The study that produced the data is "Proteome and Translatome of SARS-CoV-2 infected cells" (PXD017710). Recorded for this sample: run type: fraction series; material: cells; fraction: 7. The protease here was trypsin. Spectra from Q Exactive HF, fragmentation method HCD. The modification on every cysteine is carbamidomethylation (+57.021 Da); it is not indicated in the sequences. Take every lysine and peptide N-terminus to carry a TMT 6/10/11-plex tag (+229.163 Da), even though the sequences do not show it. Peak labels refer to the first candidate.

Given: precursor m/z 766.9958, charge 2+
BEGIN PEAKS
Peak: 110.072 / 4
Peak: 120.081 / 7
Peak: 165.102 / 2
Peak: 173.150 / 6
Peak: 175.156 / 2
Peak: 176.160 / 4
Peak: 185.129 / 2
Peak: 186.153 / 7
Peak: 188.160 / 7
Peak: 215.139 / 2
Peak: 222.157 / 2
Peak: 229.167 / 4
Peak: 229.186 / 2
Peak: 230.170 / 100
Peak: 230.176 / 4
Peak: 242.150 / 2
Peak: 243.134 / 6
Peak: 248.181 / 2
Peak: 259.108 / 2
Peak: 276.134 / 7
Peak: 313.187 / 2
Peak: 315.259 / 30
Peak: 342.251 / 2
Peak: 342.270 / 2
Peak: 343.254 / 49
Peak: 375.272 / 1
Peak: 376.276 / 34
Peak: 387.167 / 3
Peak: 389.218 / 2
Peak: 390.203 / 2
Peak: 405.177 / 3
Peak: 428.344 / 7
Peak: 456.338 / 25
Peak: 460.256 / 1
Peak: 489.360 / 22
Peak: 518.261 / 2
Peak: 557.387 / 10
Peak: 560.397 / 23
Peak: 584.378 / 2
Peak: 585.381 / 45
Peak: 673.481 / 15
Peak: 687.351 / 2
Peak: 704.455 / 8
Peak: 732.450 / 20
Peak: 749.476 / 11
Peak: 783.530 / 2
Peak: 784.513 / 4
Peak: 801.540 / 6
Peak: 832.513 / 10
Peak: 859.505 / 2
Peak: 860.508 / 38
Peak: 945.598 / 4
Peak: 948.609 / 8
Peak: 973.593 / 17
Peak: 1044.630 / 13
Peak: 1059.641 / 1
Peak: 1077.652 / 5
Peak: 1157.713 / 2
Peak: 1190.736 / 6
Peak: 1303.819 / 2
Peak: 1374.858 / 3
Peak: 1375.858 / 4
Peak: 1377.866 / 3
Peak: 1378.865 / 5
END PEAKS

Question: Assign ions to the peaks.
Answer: 376.276 -> y1 +K, 489.360 -> y2 +L, 560.397 -> y3 +A, 673.481 -> y4 +L, 801.540 -> y5 +Q, 948.609 -> y6 +F, 1077.652 -> y7 +E, 1190.736 -> y8 +L, 343.254 -> b1 +L, 456.338 -> b2 +L, 585.381 -> b3 +E, 732.450 -> b4 +F, 860.508 -> b5 +Q, 973.593 -> b6 +L, 1044.630 -> b7 +A, 1157.713 -> b8 +L, 784.513 -> y5-NH3, 1059.641 -> y7-H2O, 315.259 -> a1, 428.344 -> a2, 557.387 -> a3, 704.455 -> a4, 832.513 -> a5, 945.598 -> a6, 185.129 -> internal-LA, 215.139 -> internal-LE-CO, 242.150 -> internal-QL, 243.134 -> internal-LE, 276.134 -> internal-FQ, 313.187 -> internal-QLA, 387.167 -> internal-EFQ-H2O, 389.218 -> internal-FQL, 390.203 -> internal-LEF, 405.177 -> internal-EFQ, 460.256 -> internal-FQLA, 518.261 -> internal-LEFQ, 120.081 -> imm(F), 230.170 -> whole tag

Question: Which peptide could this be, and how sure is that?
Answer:
#1 LLEFQLALK [0.99]

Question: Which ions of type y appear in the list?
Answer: y1, y2, y3, y4, y5, y6, y7 and y8.

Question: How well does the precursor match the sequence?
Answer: Error in ppm: +1.8 (calculated m/z 766.9944).